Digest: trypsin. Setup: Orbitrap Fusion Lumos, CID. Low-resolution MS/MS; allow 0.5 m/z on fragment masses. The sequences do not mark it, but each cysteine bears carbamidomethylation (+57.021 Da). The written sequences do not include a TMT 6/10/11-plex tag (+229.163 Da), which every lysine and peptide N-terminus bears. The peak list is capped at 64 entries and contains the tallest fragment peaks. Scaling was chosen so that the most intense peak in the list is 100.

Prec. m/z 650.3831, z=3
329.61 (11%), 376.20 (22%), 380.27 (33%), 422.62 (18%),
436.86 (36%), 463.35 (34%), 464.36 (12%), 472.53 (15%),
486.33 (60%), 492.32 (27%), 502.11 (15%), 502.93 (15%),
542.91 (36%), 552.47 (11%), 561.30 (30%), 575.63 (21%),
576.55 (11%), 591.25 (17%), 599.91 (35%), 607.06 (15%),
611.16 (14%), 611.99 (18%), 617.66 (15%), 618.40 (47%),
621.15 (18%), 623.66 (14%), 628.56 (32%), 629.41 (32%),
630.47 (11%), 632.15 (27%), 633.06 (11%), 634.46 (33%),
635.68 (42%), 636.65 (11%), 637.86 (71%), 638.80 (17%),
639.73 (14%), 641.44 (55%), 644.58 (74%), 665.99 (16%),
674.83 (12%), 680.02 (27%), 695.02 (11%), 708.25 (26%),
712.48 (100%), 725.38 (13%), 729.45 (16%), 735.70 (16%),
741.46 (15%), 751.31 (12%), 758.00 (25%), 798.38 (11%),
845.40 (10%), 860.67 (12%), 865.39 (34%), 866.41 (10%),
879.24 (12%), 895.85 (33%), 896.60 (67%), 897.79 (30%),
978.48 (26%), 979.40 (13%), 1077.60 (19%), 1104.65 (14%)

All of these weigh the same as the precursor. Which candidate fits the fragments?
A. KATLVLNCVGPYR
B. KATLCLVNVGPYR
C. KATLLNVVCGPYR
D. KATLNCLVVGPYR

Candidate A. Series b and y, matched ions: 16 for A, 9 for B, 10 for C and 10 for D.

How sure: 99%
Labelled peaks:
| m/z | ion |
|---|---|
| 492.32 | y4 |
| 591.25 | y5 |
| 751.31 | y6 |
| 376.20 | y6++ |
| 865.39 | y7 |
| 978.48 | y8 |
| 1077.60 | y9 |
| 380.27 | b3++ |
| 436.86 | b4++ |
| 486.33 | b5++ |
| 542.91 | b6++ |
| 599.91 | b7++ |
| 680.02 | b8++ |
| 729.45 | b9++ |
| 758.00 | b10++ |
| 741.46 | b3-H2O |
| 879.24 | b12-H2O++ |
| 644.58 | parent-H2O+++ |
| 866.41 | y7 iso1 |
| 979.40 | y8 iso1 |